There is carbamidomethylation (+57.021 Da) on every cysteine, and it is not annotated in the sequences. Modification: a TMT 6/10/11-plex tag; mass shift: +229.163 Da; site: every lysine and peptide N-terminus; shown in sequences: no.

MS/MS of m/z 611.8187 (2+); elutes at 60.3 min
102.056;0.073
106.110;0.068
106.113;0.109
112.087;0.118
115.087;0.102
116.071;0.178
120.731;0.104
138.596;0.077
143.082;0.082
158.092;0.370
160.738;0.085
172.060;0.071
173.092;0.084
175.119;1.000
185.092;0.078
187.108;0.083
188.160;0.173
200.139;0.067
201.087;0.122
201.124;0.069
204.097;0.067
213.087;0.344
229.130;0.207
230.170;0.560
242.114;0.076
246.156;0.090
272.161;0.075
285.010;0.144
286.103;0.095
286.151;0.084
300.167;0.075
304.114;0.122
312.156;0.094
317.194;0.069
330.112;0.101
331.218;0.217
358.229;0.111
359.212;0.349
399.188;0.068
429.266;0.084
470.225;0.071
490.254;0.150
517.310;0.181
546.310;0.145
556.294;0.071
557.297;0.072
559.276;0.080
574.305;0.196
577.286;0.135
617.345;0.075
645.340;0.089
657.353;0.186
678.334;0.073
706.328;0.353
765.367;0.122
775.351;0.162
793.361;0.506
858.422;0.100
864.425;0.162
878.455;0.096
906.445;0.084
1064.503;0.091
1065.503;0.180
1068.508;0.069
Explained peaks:
175.119  y1
246.156  y2
317.194  y3
517.310  y5
864.425  y8
359.212  b1
490.254  b2
577.286  b3
706.328  b4
793.361  b5
906.445  b6
158.092  y1-NH3
229.130  y2-NH3
300.167  y3-NH3
559.276  b3-H2O
775.351  b5-H2O
331.218  a1
678.334  a4
765.367  a5
878.455  a6
115.087  internal AA-CO
143.082  internal AA
201.124  internal SL
272.161  internal SLA
286.103  internal SES-H2O
304.114  internal SES
102.056  immonium E
112.087  immonium R-NH3
230.170  whole tag
Putative peptide: EMSESLAAR (99%)
Formula: C47[13C]4H88N13[15N]O18S
Precursor mass error: +0.2 ppm
Backbone bonds with an ion: 8 of 8
From protein: Esterase CG5412 (CG5412, Q9VDL1)
Location: 197-205
Organism: Drosophila melanogaster
Neutral mass: 1221.623 Da

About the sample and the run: The sample originates from Drosophila melanogaster. Conditions of this sample: material: whole embryos; time: 3-5 h after egg laying (post-MZT); extract: iPOND streptavidin pull-down of EdU-labelled nascent chromatin; multiplexed conditions: EdU pulse and thymidine chase replicates. Protease used: trypsin. Fragmented using HCD.